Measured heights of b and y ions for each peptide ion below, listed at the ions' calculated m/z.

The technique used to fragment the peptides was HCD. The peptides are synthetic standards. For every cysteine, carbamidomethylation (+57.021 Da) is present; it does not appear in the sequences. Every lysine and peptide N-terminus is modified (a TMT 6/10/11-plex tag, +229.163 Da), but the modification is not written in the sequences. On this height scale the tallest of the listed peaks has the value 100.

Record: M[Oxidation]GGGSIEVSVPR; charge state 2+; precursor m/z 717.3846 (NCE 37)
1162.598   2 b10
1063.529   11 b9
1057.564   100 y11
1000.542   43 y10
976.497   5 b8
943.521   14 y9
886.499   9 y8
877.429   23 b7
799.467   18 y7
748.386   16 b6
686.383   12 y6
635.302   13 b5
557.341   71 y5
548.270   3 b4
500.775   2 y10 2+
458.272   18 y4
434.227   2 b2
377.206   12 b1
371.240   15 y3
272.172   64 y2
175.119   26 y1

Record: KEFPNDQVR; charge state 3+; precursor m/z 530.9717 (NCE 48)
1004.480   3 y8
875.437   5 y7
728.369   11 y6
716.471   5 b2
631.316   6 y5
595.335   13 b6 2+
587.428   7 b1
537.821   5 b5 2+
517.273   6 y4
432.273   17 b3 2+
402.246   41 y3
358.739   55 b2 2+
294.218   15 b1 2+
274.187   9 y2
175.119   100 y1

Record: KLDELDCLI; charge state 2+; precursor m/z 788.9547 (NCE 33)
1332.723   2 b7
1172.693   6 b6
1057.666   3 b5
944.582   3 b4
815.539   5 b3
723.407   47 b8 2+
700.512   1 b2
666.865   100 b7 2+
586.850   92 b6 2+
529.337   10 b5 2+
472.794   13 b4 2+
405.217   3 y3
245.186   5 y2

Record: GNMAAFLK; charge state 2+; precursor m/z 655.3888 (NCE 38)
1023.586   6 y7
934.502   21 b7
909.543   9 y6
821.418   42 b6
778.502   21 y5
707.465   30 y4
674.349   61 b5
636.428   37 y3
603.312   55 b4
532.275   43 b3
489.360   42 y2
401.235   52 b2
376.276   100 y1
287.192   32 b1

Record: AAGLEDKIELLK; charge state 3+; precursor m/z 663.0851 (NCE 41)
1498.888   3 b10
1385.804   3 b9
1143.677   4 b7
844.570   32 y5
844.024   29 y11 2+
808.505   21 y10 2+
806.490   20 b11 2+
786.419   98 b6
779.995   5 y9 2+
749.948   41 b10 2+
731.486   48 y4
723.453   8 y8 2+
693.406   73 b9 2+
671.393   34 b5
658.931   15 y7 2+
628.884   28 b8 2+
602.444   48 y3
601.418   100 y6 2+
572.342   45 b7 2+
542.350   26 b4
489.360   55 y2
429.266   34 b3
376.276   91 y1
372.244   38 b2
301.207   64 b1

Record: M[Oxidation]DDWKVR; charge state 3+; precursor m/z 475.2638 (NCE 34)
625.336   4 b6 2+
607.260   8 b3
575.802   8 b5 2+
524.293   8 y6 2+
492.233   5 b2
466.779   40 y5 2+
409.266   100 y4 2+
316.226   2 y3 2+
274.187   1 y2
175.119   18 y1

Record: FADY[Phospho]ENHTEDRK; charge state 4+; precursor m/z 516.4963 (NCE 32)
1049.418   15 b6
935.375   22 b5
843.870   11 y11 2+
808.351   11 y10 2+
806.332   21 b4
766.301   6 b10 2+
750.838   6 y9 2+
708.787   17 b9 2+
629.323   15 y8 2+
593.742   14 b7 2+
564.802   60 y7 2+
563.303   81 b3
562.916   20 y11 3+
539.237   6 y10 3+
507.780   55 y6 2+
500.894   59 y9 3+
448.276   22 b2
439.251   100 y5 2+
419.884   6 y8 3+
388.727   16 y4 2+
377.239   13 b1
376.870   27 y7 3+
376.276   20 y1
338.856   37 y6 3+
324.206   91 y3 2+
266.692   43 y2 2+